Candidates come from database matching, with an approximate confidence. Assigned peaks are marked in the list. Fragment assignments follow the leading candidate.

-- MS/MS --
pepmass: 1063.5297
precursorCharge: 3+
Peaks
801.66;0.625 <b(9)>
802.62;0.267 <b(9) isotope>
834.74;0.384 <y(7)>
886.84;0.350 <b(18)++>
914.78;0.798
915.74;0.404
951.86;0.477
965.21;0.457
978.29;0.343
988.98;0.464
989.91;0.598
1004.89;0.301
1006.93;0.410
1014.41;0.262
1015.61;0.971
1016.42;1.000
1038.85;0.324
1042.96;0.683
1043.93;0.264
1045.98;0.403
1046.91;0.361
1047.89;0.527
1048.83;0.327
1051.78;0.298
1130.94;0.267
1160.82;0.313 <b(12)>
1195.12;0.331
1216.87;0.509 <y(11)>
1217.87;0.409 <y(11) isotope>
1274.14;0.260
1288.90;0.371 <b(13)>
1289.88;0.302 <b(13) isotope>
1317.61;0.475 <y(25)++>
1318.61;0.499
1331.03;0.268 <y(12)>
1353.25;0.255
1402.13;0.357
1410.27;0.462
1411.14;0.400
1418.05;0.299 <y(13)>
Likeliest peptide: ASIVNASSAEETKPDEAASNGVPEFWLGALK, 90%
Precursor mass error: -0.0 ppm
Bonds covered: 8 of 30
Residues whose order the peaks leave open: A1-A6, S7-A9, E10-T12, P14-A18, G21-E24, F25-K31

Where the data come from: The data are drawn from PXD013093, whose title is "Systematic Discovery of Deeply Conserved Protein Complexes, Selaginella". In terms of species, the sample is from Selaginella moellendorffii. The sample: run type: fraction series; material: green tissue; extract: native protein extract, size exclusion chromatography; fraction: SEC fraction 20. Proteins were proteolysed with trypsin. Instrument = Orbitrap Fusion Lumos. MS2 resolution: low (0.5 m/z tolerance).